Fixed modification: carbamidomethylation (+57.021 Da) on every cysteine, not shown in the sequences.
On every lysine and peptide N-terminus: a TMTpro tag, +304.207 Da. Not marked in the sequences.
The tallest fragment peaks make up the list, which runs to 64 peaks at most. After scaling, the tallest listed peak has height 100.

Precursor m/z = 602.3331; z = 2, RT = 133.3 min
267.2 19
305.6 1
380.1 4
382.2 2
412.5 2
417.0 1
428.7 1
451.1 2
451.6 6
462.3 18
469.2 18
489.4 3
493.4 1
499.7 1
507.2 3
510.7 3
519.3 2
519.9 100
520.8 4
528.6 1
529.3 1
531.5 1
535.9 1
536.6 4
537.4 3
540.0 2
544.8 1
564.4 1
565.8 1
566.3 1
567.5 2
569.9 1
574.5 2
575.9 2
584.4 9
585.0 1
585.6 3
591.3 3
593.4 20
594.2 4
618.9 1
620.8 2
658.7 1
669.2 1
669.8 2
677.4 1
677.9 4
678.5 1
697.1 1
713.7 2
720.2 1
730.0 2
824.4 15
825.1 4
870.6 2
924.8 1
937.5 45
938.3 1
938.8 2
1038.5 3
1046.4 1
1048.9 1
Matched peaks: 267.2 (y(2)), 380.1 (y(3)), 584.4 (y(5)), 507.2 (b(2)), 824.4 (b(5)), 937.5 (b(6)), 1038.5 (b(7)), 593.4 (precursor-H2O^2), 938.3 (b(6)+i)
Ranked matches:
1. SDLGFITF (prob. 99%)
Modifications: only the fixed ones | Bonds covered: 5 of 7 | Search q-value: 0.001 | Measured neutral mass: 1202.652 Da | Specificity: one end was not made by the enzyme

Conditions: This one is from Mus musculus. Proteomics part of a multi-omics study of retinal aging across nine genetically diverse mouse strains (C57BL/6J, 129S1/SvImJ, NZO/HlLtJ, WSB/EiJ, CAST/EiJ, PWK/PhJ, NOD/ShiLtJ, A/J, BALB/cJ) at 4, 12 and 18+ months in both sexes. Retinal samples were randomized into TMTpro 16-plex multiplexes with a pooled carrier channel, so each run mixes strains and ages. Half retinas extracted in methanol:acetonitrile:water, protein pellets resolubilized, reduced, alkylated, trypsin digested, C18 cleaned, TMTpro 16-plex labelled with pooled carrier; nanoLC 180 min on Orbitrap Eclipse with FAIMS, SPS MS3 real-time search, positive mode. Conditions of this sample: material: retina; mixed conditions: nine mouse strains at 4, 12 and 18 months, both sexes, plus pooled carrier channel. Enzymatic digestion was performed using trypsin. Fragmentation: CID; instrument: Orbitrap Eclipse. MS2 resolution: low (0.5 m/z tolerance).